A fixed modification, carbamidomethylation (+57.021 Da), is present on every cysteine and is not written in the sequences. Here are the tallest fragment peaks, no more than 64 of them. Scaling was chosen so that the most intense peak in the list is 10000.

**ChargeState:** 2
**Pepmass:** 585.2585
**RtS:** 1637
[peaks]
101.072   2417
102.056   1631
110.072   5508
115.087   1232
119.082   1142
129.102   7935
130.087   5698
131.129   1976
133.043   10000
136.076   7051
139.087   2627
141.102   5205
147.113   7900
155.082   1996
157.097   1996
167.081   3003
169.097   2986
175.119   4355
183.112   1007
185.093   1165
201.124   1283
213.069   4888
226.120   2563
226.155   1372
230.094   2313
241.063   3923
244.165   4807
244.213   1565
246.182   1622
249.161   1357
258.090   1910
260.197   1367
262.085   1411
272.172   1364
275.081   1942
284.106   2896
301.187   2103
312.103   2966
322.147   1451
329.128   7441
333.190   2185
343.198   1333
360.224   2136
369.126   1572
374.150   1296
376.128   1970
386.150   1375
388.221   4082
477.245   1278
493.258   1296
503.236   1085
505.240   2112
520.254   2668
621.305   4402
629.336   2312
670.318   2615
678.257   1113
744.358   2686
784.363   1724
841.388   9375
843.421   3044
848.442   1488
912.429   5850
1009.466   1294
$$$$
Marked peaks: [(147.113, "y1"), (246.182, "y2"), (360.224, "y3"), (520.254, "y4"), (621.305, "y5"), (784.363, "y6"), (841.388, "y7"), (912.429, "y8"), (1009.466, "y9"), (505.240, "y9^2"), (258.090, "b2"), (329.128, "b3"), (386.150, "b4"), (129.102, "y1-18"), (130.087, "y1-17"), (343.198, "y3-17"), (503.236, "y4-17"), (133.043, "a1"), (230.094, "a2"), (141.102, "int. PA-28"), (169.097, "int. PA"), (226.120, "int. PAG"), (262.085, "int. TC"), (275.081, "int. CN"), (374.150, "int. CNV"), (376.128, "int. TCN"), (136.076, "immonium Y")]
Proposed peptide: CPAGYTCNVK (almost certain)
Modifications: only the fixed ones
Protein: Progranulin (GRN, P28799)
Protein positions: 482-491
Taxon: Homo sapiens
Order not fixed by the main ion series: none

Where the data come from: Material from Homo sapiens was analysed. Method used for fragmentation: HCD.